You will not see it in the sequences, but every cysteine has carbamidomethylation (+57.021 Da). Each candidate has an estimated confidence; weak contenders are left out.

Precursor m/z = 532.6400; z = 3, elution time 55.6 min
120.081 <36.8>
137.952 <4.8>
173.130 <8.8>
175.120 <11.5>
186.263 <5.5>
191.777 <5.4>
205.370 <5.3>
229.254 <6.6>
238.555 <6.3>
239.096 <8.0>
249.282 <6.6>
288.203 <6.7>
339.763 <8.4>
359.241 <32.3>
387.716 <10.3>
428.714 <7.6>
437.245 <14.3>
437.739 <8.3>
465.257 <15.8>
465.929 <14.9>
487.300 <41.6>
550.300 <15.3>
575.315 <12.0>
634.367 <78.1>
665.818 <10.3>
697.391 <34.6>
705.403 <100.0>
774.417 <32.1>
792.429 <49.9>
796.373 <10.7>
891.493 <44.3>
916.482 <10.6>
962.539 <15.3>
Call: KGSALTFSVAFQALR (90%)
Modified residues: none | Molecular formula: C73H118N20O20 | Monoisotopic mass: 1594.8831 Da | Precursor mass error: +9.4 ppm | Intensity explained: 76% | Cleavages seen: 8 of 14 | From protein: Trafficking protein particle complex subunit 14 (TRAPPC14, Q8WVR3) | Protein positions: 446-460 | Order not fixed by the main ion series: K1-F7
Fragment annotation: 175.120 = y1, 288.203 = y2, 359.241 = y3, 487.300 = y4, 634.367 = y5, 705.403 = b7, 792.429 = b8, 891.493 = b9, 962.539 = b10, 697.391 = y13-NH3^2+, 774.417 = b8-H2O, 387.716 = b8-H2O^2+, 437.245 = b9-H2O^2+, 437.739 = b9-NH3^2+, 120.081 = immonium F

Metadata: The sample was prepared from Homo sapiens. Digestion protease: trypsin. Precursors were fragmented using HCD.